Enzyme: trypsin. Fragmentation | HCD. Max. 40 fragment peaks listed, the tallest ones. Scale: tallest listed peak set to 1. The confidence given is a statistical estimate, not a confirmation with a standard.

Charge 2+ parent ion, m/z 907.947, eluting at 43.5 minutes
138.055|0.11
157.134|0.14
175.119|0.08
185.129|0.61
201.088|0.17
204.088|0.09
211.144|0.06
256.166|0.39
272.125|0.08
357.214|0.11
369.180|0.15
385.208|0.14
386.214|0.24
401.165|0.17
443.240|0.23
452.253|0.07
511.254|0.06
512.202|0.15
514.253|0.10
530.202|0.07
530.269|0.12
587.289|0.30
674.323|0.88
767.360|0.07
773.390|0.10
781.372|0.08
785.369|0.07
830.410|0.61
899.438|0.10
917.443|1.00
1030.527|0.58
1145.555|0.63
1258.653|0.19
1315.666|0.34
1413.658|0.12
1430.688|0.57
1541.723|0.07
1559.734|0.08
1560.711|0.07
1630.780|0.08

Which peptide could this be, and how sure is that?
  LAAEN[+0.9840]GLDLSGVSGSGPGGR, probability 99%

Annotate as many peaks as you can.
175.119  y1 +R
386.214  y4 +PGG
443.240  y5 +G
530.269  y6 +S
587.289  y7 +G
674.323  y8 +S
773.390  y9 +V
830.410  y10 +G
917.443  y11 +S
1030.527  y12 +L
1145.555  y13 +D
1315.666  y15 +GL
1430.688  y16 +N[+0.9840]
1559.734  y17 +E
1630.780  y18 +A
185.129  b2 +LA
256.166  b3 +A
385.208  b4 +E
785.369  b8
1413.658  y16-NH3
1541.723  y17-H2O
767.360  b8-H2O
157.134  a2
357.214  a4
899.438  parent-NH3(2+)
201.088  internal-AE
272.125  internal-AAE
401.165  internal-N[+0.9840]GLD

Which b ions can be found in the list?
b2, b3, b4 and b8.

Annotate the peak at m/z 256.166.
For m/z 256.166, the assignment is b3: the first 3 residues (LAA), charge 1+.

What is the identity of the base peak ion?
It is y11 at m/z 917.443: the last 11 residues (SGVSGSGPGGR), charge 1+.